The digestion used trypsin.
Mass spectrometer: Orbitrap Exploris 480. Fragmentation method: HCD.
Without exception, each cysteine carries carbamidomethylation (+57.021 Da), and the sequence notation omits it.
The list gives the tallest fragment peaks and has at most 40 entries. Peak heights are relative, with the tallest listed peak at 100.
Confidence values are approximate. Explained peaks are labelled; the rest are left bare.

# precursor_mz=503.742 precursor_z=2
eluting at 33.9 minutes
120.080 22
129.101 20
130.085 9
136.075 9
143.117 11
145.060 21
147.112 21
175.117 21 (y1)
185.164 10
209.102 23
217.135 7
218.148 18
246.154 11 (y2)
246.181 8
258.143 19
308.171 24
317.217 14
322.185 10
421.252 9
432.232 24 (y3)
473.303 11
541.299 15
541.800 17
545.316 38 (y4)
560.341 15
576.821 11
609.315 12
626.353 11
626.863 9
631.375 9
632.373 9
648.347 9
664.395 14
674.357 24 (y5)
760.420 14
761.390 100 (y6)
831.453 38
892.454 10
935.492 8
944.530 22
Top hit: GGMSELWAR (confidence 99%)
Formula: C43H67N13O13S; Theoretical neutral mass: 1005.4702 Da; Share of listed intensity explained: 31%; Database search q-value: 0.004; Observed mass: 1005.469 Da